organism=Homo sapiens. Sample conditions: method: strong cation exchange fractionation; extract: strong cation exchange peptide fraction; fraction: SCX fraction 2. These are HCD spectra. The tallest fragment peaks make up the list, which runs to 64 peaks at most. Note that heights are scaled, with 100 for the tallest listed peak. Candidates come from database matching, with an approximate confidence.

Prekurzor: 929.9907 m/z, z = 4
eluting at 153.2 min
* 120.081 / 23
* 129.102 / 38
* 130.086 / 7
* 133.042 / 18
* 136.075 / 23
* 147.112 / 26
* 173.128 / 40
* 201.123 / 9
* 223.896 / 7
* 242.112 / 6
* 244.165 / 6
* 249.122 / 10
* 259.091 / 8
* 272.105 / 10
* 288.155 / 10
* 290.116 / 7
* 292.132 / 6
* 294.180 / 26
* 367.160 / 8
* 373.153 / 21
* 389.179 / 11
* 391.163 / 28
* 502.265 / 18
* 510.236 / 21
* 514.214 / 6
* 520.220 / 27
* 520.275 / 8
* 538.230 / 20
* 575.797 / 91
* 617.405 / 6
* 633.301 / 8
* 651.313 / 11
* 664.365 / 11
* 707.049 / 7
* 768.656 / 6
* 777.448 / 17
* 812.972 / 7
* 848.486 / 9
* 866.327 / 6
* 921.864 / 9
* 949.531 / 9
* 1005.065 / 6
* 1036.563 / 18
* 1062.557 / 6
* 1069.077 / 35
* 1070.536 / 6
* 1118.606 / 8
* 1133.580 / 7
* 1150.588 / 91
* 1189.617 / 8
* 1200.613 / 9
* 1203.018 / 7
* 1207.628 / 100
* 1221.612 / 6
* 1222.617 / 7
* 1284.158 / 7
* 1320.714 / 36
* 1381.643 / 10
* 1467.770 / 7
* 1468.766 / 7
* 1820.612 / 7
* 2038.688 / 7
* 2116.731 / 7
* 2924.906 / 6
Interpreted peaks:
147.112	y1
294.180	y2
664.365	y5
777.448	y6
848.486	y7
949.531	y8
1036.563	y9
1207.628	y11
1320.714	y12
1467.770	y13
129.102	y1-H2O
130.086	y1-NH3
1133.580	y10-NH3
1189.617	y11-H2O
272.105	int MAS-H2O
290.116	int MAS
391.163	int MAST
120.081	Imm-F
133.042	Imm-C(cam)
1468.766	y13 iso1
Putative IDs: {"PN[+0.9840]NVKVAVC[+57.0215]DIPPRGLKMASTFIGNSTAIQELFK": 0.50, "PNN[+0.9840]VKVAVC[+57.0215]DIPPRGLKMASTFIGNSTAIQELFK": 0.35}
Protein match: Tubulin beta-6 chain (TUBB6, Q9BUF5)
Residues: 346-379
Species: Homo sapiens
Measured neutral mass: 3715.934 Da